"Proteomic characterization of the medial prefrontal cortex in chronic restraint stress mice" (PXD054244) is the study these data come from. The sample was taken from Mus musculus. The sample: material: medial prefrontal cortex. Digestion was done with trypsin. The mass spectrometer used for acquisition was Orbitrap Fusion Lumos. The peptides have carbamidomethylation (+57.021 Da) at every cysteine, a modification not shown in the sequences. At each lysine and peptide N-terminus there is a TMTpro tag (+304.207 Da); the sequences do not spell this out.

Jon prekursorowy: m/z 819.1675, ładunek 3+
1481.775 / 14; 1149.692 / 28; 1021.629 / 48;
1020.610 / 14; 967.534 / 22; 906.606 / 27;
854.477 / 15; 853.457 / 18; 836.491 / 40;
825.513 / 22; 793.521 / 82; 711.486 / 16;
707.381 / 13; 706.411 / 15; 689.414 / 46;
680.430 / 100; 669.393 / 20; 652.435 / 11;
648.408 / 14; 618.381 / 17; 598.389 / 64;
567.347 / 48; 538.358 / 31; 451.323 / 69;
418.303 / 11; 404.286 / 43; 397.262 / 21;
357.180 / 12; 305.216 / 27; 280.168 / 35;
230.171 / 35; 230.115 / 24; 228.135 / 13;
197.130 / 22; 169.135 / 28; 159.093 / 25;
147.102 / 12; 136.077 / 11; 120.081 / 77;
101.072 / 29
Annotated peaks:
101.072 Imm-Q
120.081 Imm-F
136.077 Imm-Y
169.135 int PV-CO
197.130 int PV
228.135 int LN
305.216 intact tag
357.180 int LDQ
404.286 b1
451.323 y1
567.347 b2
598.389 y2
652.435 a3
680.430 b3
711.486 y3
793.521 b4
825.513 y4
906.606 b5
1021.629 b6
1149.692 b7
First choice: VYIILDQPVTALNLFK
Reliability: near certain
Molecular formula: C105[13C]14H193N21[15N]4O29
Intensity explained: 64%
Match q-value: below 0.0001
Protein's organism: Mus musculus
Precursor neutral mass: 2454.481 Da